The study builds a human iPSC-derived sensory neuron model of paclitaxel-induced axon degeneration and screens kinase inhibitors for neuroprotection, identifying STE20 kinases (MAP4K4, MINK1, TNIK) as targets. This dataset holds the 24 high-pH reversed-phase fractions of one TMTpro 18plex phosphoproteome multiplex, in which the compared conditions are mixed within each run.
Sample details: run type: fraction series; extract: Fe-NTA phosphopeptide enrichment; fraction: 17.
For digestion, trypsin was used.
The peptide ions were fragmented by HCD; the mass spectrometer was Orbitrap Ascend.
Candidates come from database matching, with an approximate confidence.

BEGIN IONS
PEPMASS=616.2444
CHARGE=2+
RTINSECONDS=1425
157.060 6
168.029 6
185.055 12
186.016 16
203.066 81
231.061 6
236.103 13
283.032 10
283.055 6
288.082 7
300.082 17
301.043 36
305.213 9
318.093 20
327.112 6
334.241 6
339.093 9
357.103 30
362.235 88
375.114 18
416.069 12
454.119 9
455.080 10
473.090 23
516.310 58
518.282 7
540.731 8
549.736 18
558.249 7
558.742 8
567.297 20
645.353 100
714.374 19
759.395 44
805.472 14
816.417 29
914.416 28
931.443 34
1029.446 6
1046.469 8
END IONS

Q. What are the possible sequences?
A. (tmtpro)-GPGENGDDS(ph), probability 99%

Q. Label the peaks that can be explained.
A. 186.016 (y1+ +S(ph)); 301.043 (y2+ +D); 416.069 (y3+ +D); 473.090 (y4+ +G); 362.235 (b1+ +(tmtpro)-G); 516.310 (b3+ +PG); 645.353 (b4+ +E); 759.395 (b5+ +N); 816.417 (b6+ +G); 931.443 (b7+ +D); 1046.469 (b8+ +D); 203.066 (y2-H3PO4+); 283.032 (y2-H2O+); 318.093 (y3-H3PO4+); 375.114 (y4-H3PO4+); 455.080 (y4-H2O+); 914.416 (b7-NH3+); 1029.446 (b8-NH3+); 334.241 (a1+); 231.061 (int DD); 288.082 (int GDD); 305.213 (whole tag)

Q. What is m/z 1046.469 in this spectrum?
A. Assignment for m/z 1046.469: b8+, i.e. the first 8 residues (GPGENGDD), charge 1+.

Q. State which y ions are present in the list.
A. y1, y2, y3 and y4.

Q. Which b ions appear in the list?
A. b1, b3, b4, b5, b6, b7 and b8.

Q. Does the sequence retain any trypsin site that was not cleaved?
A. None present.